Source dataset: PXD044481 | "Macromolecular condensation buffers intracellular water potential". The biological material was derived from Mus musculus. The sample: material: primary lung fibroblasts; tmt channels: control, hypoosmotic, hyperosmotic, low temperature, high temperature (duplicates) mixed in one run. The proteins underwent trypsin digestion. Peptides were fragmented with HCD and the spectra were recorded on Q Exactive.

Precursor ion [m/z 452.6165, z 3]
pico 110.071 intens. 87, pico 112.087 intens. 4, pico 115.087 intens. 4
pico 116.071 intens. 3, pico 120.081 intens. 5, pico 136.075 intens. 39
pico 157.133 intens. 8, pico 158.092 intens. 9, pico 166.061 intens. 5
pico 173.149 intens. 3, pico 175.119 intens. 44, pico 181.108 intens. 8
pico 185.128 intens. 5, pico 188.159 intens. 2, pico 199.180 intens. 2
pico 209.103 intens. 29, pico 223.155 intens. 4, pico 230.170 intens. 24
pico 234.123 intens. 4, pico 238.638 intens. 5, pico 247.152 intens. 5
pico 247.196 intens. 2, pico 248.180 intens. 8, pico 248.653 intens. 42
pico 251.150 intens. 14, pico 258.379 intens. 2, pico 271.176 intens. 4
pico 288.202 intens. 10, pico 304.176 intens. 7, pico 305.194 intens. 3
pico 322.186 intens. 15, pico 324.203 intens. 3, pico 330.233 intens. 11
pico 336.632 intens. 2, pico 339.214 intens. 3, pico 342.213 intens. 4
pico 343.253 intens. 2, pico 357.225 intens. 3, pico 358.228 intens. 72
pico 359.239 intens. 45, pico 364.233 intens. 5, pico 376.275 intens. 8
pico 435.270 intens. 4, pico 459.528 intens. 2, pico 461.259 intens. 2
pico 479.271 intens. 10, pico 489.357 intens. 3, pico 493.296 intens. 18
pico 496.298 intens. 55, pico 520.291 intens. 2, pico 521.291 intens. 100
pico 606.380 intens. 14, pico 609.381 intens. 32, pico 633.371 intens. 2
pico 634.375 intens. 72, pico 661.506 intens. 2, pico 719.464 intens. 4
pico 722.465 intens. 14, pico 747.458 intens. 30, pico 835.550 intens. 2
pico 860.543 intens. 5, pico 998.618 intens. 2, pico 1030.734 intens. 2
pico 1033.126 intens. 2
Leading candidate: [+229.1629]-QYLLLHALR
Conf.: very high
PTMs: a TMT 6/10/11-plex tag on the N-terminus
Elemental formula: C61[13C]4H107N16[15N]O14
Calculated monoisotopic mass: 1354.8288 Da
Bonds covered: 8 of 8
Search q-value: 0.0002
From protein: Cullin-associated NEDD8-dissociated protein 2 (Cand2, Q6ZQ73)
Protein positions: 910-918
Species: Mus musculus
Stretches of unproven order: none
Peak identities:
110.07 → imm H
112.09 → imm R-NH3
136.08 → imm Y
157.13 → AL-CO internal
158.09 → y1-NH3
175.12 → y1
181.11 → HA-CO internal
185.13 → AL internal
209.10 → HA internal
223.16 → LH-CO internal
230.17 → whole tag
248.65 → y4 2+
251.15 → LH internal
271.18 → y2-NH3
288.20 → y2
305.19 → y5 2+
322.19 → LHA internal
330.23 → a1
342.21 → y3-NH3
358.23 → b1
359.24 → y3
364.23 → LLH internal
435.27 → LLHA internal
479.27 → y4-NH3
493.30 → a2
496.30 → y4
521.29 → b2
606.38 → a3
609.38 → y5
634.38 → b3
719.46 → a4
722.47 → y6
747.46 → b4
835.55 → y7
860.54 → b5
998.62 → y8